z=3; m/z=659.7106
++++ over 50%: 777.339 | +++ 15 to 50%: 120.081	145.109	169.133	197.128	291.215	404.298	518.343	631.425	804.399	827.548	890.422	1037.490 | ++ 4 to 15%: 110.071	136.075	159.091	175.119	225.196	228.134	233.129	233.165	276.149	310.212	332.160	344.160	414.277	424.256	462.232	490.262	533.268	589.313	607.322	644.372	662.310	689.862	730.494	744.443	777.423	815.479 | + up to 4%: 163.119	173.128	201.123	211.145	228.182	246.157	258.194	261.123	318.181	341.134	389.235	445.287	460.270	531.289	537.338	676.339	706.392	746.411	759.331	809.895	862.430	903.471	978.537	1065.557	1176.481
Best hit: [+144.1021]-TSEAEDIFIPVLNIK[+144.1021]
Certainty: very strong
PTMs: an iTRAQ 4-plex tag on the N-terminus and an iTRAQ 4-plex tag on K15; Chemical formula: C85[13C]6H149N19[15N]2O27; Monoisotopic mass: 1976.1074 Da; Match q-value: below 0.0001; From protein: Exopolyphosphatase PRUNE1 (Prune1, Q8BIW1); Taxon: Mus musculus; Observed mass: 1976.110 Da; Residues whose order the peaks leave open: S2-E3
Assigned peaks:
777.339,b6+
827.548,y6+
120.081,imm. F
890.422,b7+
631.425,y4+
291.215,y1+
404.298,y2+
169.133,int(PV-CO)
518.343,y3+
145.109,cleaved tag
1037.490,b8+
197.128,int(PV)
662.310,b5+
462.232,b3+
533.268,b4+
424.256,int(PVLN)
414.277,y6++
310.212,int(IPV)
730.494,y5+
228.134,int(LN)
246.157,b1+
759.331,b6-H2O+
537.338,int(PVLNI)
211.145,int(IP)
862.430,a7+

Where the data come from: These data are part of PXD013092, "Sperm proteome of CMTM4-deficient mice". Sample species: Mus musculus. Sample conditions: material: sperm; itraq mix: Cmtm4 knockout and wild type. Protease for the digest: trypsin. Measured on Q Exactive.